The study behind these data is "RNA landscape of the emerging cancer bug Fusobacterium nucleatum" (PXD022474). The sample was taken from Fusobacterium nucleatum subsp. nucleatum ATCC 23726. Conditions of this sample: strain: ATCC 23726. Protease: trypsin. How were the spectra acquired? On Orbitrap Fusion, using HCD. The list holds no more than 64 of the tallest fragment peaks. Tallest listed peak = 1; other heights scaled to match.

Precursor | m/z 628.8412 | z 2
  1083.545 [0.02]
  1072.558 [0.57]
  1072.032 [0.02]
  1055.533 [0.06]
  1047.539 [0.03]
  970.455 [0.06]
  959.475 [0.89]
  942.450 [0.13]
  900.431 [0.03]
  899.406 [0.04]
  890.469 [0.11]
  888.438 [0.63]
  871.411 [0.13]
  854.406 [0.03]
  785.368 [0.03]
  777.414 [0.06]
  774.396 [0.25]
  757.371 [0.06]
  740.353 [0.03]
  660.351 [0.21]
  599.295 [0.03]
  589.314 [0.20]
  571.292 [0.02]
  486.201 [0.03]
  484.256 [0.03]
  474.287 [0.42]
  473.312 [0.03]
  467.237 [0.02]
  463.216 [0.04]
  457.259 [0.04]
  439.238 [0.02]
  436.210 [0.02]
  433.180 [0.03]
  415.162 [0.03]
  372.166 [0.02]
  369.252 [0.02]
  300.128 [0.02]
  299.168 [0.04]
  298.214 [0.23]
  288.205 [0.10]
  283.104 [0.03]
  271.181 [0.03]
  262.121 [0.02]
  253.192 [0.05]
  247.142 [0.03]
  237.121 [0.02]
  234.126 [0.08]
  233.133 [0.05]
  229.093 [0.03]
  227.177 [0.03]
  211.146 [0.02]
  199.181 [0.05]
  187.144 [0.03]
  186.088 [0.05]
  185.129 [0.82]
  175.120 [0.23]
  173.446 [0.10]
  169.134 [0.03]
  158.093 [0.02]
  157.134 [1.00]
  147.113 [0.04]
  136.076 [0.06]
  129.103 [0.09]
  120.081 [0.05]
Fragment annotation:
175.120: y1 +R
288.205: y2 +L
474.287: y3 +W
589.314: y4 +D
660.351: y5 +A
774.396: y6 +N
888.438: y7 +N
959.475: y8 +A
1072.558: y9 +L
185.129: b2 +AI
298.214: b3 +L
369.252: b4 +A
158.093: y1-17
271.181: y2-17
457.259: y3-17
757.371: y6-17
871.411: y7-17
436.210: y7-17^2
942.450: y8-17
1055.533: y9-17
157.134: a2
186.088: internal AN
199.181: internal IL-28
227.177: internal IL
229.093: internal NN
415.162: internal NNAD
What it could be:
  AILANNADWLR [confident, 99%]
Modifications: none
Chemical formula: C56H89N17O16
Cleavages seen: 9 of 10
From protein: Tyrosine--tRNA ligase (tyrS, Q8RH57)
Position in protein: 121-131
Taxon: Fusobacterium nucleatum
Residues the ladder does not order: A1-I2